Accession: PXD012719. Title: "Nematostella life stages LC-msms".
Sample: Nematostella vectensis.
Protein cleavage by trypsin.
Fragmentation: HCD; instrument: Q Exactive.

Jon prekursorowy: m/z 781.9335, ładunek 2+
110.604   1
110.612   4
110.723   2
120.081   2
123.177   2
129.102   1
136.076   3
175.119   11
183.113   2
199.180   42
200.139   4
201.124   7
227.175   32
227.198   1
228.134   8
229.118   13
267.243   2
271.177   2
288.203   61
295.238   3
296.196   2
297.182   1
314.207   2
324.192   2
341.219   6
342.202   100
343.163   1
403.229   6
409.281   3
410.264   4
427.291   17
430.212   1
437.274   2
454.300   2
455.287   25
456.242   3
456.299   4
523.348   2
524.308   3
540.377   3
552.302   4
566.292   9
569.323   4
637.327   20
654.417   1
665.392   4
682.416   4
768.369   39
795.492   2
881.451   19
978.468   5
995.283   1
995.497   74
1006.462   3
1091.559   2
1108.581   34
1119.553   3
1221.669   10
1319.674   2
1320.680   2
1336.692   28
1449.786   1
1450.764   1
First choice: ILDLINLMAYDLR, probability 99%
Molecular formula: C71H119N17O20S; Calculated monoisotopic mass: 1561.8538 Da; Intensity explained: 91%; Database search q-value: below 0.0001; Neutral mass: 1561.852 Da; Order taken from the database: none
Annotation:
175.119	y1
288.203	y2
403.229	y3
566.292	y4
637.327	y5
768.369	y6
881.451	y7
995.497	y8
1108.581	y9
1221.669	y10
1336.692	y11
1449.786	y12
227.175	b2
342.202	b3
455.287	b4
682.416	b6
795.492	b7
271.177	y2-NH3
978.468	y8-NH3
1091.559	y9-NH3
1319.674	y11-NH3
324.192	b3-H2O
437.274	b4-H2O
665.392	b6-NH3
199.180	a2
314.207	a3
427.291	a4
654.417	a6
200.139	int IN-CO
201.124	int LD-CO
228.134	int IN
229.118	int LD
341.219	int LIN
430.212	int NLMA
454.300	int LINL
456.242	int DLIN
136.076	immonium Y
1320.680	y11-NH3 13C